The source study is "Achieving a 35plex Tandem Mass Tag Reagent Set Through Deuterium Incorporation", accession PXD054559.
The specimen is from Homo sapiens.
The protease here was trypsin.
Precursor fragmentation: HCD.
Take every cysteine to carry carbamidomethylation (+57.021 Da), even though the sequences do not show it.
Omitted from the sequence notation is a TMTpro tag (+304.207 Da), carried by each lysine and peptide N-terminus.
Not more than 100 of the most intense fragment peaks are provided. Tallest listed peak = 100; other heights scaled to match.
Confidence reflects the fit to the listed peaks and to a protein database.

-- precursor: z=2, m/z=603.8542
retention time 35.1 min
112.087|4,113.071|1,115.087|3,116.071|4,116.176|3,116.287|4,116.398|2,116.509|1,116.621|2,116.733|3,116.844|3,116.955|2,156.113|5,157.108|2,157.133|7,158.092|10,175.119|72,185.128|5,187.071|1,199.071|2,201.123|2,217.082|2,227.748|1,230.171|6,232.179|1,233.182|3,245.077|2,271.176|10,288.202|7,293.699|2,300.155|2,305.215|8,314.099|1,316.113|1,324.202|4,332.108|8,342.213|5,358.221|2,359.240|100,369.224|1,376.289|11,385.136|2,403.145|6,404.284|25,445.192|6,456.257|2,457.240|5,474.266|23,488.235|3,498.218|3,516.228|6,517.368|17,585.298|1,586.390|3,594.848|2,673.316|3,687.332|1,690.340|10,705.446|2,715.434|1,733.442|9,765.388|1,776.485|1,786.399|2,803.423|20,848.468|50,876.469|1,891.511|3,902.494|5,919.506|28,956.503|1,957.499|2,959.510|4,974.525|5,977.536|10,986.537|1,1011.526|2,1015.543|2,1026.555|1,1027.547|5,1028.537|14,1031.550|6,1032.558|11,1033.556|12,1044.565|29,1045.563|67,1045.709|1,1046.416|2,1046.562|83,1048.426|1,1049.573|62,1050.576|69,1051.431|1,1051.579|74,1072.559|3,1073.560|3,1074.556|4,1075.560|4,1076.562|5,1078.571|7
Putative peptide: VLSEDAIR [99%]
Modifications: only the fixed ones; Intensity explained: 44%; Cleavages seen: 6 of 7; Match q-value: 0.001; Observed mass: 1205.694 Da; Stretches of unproven order: S3-E4
Identified fragments:
| m/z | ion |
|---|---|
| 175.12 | y_1 |
| 288.20 | y_2 |
| 359.24 | y_3 |
| 474.27 | y_4 |
| 690.34 | y_6 |
| 803.42 | y_7 |
| 404.28 | b_1 |
| 517.37 | b_2 |
| 733.44 | b_4 |
| 848.47 | b_5 |
| 919.51 | b_6 |
| 157.11 | y_1-H2O |
| 158.09 | y_1-NH3 |
| 271.18 | y_2-NH3 |
| 342.21 | y_3-NH3 |
| 456.26 | y_4-H2O |
| 457.24 | y_4-NH3 |
| 585.30 | y_5-H2O |
| 673.32 | y_6-NH3 |
| 786.40 | y_7-NH3 |
| 586.39 | b_3-H2O |
| 715.43 | b_4-H2O |
| 376.29 | a_1 |
| 705.45 | a_4 |
| 891.51 | a_6 |
| 594.85 | prec-H2O^2+ |
| 300.16 | internal-DAI |
| 314.10 | internal-SED-H2O |
| 316.11 | internal-EDA |
| 332.11 | internal-SED |
| 403.15 | internal-SEDA |
| 445.19 | internal-LSED |
| 112.09 | imm. R-NH3 |
| 305.22 | cleaved tag |